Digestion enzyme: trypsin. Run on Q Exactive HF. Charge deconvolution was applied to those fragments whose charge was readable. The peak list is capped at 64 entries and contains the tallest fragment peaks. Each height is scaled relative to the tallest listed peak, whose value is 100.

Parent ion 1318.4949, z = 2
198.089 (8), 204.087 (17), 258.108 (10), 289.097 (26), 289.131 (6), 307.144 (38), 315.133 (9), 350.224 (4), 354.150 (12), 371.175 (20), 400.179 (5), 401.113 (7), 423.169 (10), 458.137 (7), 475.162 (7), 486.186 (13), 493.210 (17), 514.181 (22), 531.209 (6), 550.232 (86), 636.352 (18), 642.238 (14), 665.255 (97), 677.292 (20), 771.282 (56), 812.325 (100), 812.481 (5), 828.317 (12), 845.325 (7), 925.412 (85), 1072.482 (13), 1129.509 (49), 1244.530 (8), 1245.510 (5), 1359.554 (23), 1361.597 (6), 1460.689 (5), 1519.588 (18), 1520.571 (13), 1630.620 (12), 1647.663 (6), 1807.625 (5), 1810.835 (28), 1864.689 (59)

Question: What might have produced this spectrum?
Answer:
  C[+57.0215]PPC[+57.0215]QEGC[+57.0215]QC[+57.0215]DDGFLFDGGEC[+57.0215]K	probable

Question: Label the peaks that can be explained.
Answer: 307.144 is y2, 493.210 is y4, 550.232 is y5, 665.255 is y6, 812.325 is y7, 925.412 is y8, 1072.482 is y9, 1129.509 is y10, 1244.530 is y11, 1359.554 is y12, 1519.588 is y13, 1647.663 is y14, 1864.689 is y16, 289.131 is y2-H2O, 1630.620 is y14-NH3, 1807.625 is b15-NH3, 258.108 is int. QE, 289.097 is int. C[+57.0215]Q, 315.133 is int. QEG, 475.162 is int. C[+57.0215]QEG

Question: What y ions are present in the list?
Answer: y2, y4, y5, y6, y7, y8, y9, y10, y11, y12, y13, y14 and y16.

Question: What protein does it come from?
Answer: IgGFc-binding protein (si:dkey-65b12.6, A0A8M6YYG1), residues 4193 to 4214.

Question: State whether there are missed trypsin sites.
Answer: No.